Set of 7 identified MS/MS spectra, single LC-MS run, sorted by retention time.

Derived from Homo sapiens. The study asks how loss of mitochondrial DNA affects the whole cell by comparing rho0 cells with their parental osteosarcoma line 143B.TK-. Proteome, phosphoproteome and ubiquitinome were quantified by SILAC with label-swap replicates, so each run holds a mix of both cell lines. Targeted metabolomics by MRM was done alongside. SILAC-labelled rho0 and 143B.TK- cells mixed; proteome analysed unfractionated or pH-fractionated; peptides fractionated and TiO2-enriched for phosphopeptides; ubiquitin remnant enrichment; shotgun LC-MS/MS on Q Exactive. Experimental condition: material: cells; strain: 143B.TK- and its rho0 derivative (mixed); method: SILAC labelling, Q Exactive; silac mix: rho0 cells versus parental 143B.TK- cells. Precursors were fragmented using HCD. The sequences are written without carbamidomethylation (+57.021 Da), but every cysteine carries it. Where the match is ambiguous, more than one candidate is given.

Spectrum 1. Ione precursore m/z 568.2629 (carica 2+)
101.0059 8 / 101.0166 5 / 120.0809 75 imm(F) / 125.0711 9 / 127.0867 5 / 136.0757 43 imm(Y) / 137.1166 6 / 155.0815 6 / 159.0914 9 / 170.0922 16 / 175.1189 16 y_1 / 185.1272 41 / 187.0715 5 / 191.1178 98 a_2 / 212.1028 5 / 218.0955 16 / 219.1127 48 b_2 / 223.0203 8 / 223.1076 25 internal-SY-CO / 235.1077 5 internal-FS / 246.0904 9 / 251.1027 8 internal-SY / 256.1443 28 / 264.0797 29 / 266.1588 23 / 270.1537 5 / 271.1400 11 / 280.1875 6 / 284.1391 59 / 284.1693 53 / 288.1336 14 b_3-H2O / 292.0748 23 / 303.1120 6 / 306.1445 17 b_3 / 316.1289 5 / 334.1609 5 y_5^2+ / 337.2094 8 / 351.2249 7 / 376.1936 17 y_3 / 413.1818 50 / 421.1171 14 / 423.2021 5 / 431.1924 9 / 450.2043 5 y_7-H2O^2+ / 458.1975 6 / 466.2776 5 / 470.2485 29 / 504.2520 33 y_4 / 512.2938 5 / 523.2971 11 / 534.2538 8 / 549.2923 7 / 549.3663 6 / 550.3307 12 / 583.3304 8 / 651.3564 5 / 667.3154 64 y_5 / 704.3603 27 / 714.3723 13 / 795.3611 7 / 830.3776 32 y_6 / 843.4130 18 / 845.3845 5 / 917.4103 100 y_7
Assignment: AFSYYQSNR
Confidence: high, 99%

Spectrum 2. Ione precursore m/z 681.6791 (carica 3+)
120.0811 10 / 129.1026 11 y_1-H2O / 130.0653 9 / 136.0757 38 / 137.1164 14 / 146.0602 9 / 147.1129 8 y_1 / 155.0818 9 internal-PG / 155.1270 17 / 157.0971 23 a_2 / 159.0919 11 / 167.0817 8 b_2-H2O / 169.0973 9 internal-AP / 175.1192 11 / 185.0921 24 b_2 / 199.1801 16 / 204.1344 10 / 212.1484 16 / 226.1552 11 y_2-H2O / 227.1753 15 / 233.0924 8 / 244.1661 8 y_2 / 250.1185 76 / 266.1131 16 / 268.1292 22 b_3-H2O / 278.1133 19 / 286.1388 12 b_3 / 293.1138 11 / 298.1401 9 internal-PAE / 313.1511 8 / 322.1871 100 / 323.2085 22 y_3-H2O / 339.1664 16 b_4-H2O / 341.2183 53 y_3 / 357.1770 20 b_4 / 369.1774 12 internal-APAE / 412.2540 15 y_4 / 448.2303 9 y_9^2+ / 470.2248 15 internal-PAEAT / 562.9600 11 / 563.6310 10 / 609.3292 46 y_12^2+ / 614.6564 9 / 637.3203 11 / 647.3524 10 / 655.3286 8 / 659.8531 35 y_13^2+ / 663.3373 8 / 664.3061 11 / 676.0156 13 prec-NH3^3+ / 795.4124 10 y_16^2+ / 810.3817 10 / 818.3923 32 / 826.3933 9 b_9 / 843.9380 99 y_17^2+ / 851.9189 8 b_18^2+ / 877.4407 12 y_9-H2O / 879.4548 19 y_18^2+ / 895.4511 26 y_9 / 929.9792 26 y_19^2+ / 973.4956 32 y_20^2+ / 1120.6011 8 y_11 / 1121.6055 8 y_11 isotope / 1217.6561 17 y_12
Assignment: PSTAPAEATPPKPGEAEAPPK
Confidence: fairly high, 90%

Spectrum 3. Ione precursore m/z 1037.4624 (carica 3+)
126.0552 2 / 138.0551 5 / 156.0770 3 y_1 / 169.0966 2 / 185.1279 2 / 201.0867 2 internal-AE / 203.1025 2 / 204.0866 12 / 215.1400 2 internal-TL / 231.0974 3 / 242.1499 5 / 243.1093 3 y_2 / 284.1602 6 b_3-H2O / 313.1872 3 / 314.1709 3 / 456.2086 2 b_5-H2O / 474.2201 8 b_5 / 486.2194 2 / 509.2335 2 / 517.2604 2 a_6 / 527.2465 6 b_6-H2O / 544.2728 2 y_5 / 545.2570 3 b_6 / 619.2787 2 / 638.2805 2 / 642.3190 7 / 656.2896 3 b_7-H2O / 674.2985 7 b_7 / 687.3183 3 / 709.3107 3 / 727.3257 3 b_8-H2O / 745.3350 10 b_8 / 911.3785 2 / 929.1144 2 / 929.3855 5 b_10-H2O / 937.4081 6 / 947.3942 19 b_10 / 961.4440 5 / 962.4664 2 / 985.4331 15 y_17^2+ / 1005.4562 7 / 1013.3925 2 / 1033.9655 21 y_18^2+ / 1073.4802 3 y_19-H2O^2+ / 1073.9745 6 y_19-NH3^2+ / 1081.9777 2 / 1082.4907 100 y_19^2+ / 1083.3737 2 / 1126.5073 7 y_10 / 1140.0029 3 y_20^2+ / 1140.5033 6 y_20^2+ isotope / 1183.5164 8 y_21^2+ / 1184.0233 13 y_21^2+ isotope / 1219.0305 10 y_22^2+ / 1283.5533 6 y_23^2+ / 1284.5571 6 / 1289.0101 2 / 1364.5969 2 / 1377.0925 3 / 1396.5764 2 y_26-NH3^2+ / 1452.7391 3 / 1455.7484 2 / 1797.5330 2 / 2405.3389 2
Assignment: STLGDAEASDPPPPYSDFHPNNQESTLSH
Confidence: fairly high, 90%

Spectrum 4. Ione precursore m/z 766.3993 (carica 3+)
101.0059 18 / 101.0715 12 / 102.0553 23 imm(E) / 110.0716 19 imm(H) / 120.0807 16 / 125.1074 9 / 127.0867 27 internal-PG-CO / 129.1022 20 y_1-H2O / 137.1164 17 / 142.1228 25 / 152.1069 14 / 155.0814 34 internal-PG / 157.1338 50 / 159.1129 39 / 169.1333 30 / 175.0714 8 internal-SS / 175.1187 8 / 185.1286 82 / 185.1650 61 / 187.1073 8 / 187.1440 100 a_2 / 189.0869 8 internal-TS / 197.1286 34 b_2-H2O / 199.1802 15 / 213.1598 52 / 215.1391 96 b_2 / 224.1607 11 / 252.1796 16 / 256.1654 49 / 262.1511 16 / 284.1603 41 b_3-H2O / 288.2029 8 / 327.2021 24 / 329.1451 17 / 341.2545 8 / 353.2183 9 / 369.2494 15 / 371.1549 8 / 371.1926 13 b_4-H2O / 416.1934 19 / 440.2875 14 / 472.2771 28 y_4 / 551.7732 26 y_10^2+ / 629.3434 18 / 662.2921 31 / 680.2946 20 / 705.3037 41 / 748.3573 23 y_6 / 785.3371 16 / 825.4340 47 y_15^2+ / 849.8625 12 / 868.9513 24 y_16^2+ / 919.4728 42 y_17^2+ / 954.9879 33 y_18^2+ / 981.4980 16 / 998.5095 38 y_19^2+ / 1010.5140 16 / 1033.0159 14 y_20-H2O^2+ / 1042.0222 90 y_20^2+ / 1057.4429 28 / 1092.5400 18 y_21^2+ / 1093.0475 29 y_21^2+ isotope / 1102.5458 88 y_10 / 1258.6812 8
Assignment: LTSSATSPISHLPGSLM[+15.9949]EPVEK
Confidence: fairly high, 90%

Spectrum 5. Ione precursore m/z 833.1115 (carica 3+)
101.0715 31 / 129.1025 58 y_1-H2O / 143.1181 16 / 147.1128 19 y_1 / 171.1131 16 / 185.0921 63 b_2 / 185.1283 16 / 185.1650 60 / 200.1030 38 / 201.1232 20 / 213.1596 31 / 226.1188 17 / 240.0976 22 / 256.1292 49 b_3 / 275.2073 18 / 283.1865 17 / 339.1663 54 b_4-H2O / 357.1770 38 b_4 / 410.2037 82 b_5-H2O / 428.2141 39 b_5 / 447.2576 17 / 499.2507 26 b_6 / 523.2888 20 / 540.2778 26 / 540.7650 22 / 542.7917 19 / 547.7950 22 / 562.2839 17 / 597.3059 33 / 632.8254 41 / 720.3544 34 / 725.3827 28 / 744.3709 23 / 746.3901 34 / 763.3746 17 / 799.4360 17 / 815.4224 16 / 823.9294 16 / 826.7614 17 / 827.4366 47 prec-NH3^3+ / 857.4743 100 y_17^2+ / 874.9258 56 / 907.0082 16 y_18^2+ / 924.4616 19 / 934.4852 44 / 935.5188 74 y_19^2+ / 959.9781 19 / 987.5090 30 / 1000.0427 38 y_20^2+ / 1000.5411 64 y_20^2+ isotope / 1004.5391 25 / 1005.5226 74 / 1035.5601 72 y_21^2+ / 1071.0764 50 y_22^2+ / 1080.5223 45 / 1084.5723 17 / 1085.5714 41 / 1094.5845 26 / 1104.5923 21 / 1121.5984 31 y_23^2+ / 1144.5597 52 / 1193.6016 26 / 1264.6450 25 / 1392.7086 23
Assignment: [+42.0106]-AAATAAEGVPSRGPPGEVIHLNVGGK
Confidence: fairly high, 90%

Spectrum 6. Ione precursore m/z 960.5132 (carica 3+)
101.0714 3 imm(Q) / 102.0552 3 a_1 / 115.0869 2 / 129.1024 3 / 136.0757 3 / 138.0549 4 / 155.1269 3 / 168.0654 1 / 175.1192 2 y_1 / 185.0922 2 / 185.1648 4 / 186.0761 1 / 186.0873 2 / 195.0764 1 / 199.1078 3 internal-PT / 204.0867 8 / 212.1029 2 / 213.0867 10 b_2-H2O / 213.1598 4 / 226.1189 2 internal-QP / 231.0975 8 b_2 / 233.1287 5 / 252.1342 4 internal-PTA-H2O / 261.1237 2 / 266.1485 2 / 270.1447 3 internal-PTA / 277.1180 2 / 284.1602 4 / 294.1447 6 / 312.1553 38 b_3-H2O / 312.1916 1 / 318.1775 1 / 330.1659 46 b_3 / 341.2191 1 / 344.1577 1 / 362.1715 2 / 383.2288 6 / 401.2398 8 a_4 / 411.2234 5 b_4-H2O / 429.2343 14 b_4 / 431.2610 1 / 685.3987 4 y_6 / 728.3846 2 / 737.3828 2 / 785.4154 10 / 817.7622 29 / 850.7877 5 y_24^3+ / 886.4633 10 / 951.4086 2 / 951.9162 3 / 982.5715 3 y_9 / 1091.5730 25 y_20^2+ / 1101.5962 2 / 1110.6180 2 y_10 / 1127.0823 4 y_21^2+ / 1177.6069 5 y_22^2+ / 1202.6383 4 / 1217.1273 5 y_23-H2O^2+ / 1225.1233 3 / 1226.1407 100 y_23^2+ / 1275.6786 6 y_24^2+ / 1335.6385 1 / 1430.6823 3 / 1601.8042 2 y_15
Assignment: ETVVPTAPELQISTSTDQPVTPKPTSR
Confidence: fairly high, 90%

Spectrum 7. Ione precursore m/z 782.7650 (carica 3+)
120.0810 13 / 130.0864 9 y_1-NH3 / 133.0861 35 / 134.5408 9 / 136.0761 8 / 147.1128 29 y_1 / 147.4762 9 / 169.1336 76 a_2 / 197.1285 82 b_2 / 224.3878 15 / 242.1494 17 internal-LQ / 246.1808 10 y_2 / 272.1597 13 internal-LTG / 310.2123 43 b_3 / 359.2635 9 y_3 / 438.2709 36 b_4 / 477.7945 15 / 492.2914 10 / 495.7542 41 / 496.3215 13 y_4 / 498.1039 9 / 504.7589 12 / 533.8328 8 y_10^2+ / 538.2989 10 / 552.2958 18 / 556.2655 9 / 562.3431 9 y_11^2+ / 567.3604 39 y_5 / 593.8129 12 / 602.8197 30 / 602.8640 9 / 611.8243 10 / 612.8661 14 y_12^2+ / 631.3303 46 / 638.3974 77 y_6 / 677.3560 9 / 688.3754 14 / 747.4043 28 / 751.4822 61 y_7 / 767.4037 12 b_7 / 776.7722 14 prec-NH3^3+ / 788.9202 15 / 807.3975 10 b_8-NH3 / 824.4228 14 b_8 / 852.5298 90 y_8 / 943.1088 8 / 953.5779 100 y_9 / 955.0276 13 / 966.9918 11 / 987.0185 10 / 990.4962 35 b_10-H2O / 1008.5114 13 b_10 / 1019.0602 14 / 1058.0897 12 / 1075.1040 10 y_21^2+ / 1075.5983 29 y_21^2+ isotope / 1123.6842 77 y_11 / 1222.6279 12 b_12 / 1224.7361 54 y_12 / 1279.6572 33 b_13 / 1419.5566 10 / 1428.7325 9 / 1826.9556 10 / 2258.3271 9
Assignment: PVLQTNNGPSLTGLTTIAAHLVK with an M+1 precursor
Confidence: fairly high, 90%